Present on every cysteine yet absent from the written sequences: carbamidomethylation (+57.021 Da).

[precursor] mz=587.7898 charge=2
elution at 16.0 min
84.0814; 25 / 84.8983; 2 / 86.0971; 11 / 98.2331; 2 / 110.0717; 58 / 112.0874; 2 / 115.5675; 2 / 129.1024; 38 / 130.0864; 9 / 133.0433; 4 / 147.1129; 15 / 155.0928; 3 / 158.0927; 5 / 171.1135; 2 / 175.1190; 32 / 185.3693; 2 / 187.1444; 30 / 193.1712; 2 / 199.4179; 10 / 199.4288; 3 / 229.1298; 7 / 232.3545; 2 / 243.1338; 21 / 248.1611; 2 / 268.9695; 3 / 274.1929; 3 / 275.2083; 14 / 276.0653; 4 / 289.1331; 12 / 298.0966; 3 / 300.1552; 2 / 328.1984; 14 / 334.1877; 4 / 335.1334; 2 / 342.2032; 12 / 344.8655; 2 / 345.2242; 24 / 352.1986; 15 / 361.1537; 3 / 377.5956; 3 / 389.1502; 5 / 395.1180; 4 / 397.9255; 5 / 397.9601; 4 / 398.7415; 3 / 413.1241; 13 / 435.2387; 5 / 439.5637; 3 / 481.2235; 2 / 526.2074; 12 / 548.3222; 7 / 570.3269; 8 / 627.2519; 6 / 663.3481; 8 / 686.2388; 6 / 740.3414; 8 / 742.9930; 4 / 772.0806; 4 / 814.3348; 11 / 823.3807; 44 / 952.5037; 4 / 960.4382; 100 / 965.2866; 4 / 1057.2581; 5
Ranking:
* TLHCDICKK [very strong, 99%]
Molecular formula: C48H83N15O15S2; Calculated mass: 1173.5634 Da; Precursor error: +1.4 ppm; Share of listed intensity explained: 66%; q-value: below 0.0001; Residues the ladder does not order: T1-L2
Peak assignments: 84.0814: immonium K-NH3; 86.0971: immonium L/I; 110.0717: immonium H; 129.1024: y(1)-H2O; 130.0864: y(1)-NH3; 133.0433: immonium C(cam); 147.1129: y(1); 187.1444: a(2); 275.2083: y(2); 276.0653: CD internal; 289.1331: CK internal; 298.0966: HC internal; 334.1877: b(3)-H2O; 352.1986: b(3); 389.1502: CDI internal; 413.1241: HCD internal; 435.2387: y(3); 526.2074: LHCD internal; 548.3222: y(4); 627.2519: b(5); 663.3481: y(5); 740.3414: b(6); 823.3807: y(6); 960.4382: y(7)

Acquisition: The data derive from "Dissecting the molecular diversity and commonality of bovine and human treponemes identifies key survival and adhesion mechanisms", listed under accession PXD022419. Conditions of this sample: organism: Treponema phagedenis; material: cell pellet. The protein sample was treated with trypsin for digestion. The instrument in this experiment was Q Exactive.